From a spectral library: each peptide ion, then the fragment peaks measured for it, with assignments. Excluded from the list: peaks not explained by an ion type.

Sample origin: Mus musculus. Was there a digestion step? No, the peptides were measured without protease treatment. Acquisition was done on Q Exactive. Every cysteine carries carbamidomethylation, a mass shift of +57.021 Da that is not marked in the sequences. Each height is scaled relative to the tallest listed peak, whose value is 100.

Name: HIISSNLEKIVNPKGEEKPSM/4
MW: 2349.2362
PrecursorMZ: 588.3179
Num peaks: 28
102.0552 96 E immonium
104.0533 12 M immonium
110.0717 100 H immonium
150.0579 10 y1+
223.1547 88 a2+
237.0903 8 y2+
251.1496 63 b2+
334.1418 45 y3+
346.2227 13 b3-H2O+
357.1745 5 int. NLE
364.2341 15 b3+
442.2297 16 int. EKPS
444.2102 5 y8-H2O++
520.2874 10 b5-H2O+
541.2612 10 int. PKGEE
591.2814 5 y5+
634.3253 17 b6-H2O+
652.3400 58 b6+
728.8879 6 y13++
765.4204 13 b7+
777.3420 44 y7+
793.4200 5 y14++
894.4716 28 b8+
1002.4874 33 y9+
1135.6475 16 b10+
1215.5958 10 y11+
1987.0302 15 y18+
2100.0867 21 y19+
Match confidence: secure